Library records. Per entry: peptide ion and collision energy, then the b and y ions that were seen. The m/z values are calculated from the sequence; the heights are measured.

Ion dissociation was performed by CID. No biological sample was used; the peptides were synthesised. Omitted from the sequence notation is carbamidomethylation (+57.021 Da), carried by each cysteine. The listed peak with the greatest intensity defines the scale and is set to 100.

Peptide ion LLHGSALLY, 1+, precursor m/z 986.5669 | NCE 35
364.234/2 = b3
421.256/2 = b4
508.288/3 = b5
579.325/15 = b6
692.409/45 = b7
760.399/17 = y7
805.493/100 = b8
873.483/2 = y8

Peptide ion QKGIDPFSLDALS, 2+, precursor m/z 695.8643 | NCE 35
219.134/3 = y2
257.161/2 = b2
290.171/1 = y3
314.182/2 = b3
405.198/2 = y4
427.266/9 = b4
493.769/2 = b9^2
518.282/3 = y5
542.293/41 = b5
551.282/9 = b10^2
586.801/61 = b11^2
605.314/8 = y6
631.835/10 = y12^2
639.346/9 = b6
643.343/100 = b12^2
752.383/2 = y7
786.414/8 = b7
849.435/90 = y8
873.446/5 = b8
964.462/8 = y9
986.531/11 = b9
1101.557/8 = b10
1134.568/4 = y11
1172.595/21 = b11

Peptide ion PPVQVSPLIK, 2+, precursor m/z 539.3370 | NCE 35
195.113/2 = b2
260.197/18 = y2
294.181/7 = b3
373.281/4 = y3
392.750/3 = y7^2
422.240/15 = b4
442.284/4 = y8^2
470.334/13 = y4
490.811/74 = y9^2
521.308/27 = b5
557.366/17 = y5
608.340/19 = b6
656.434/26 = y6
705.393/3 = b7
784.493/32 = y7
818.477/100 = b8
883.561/16 = y8
931.561/62 = b9
980.614/15 = y9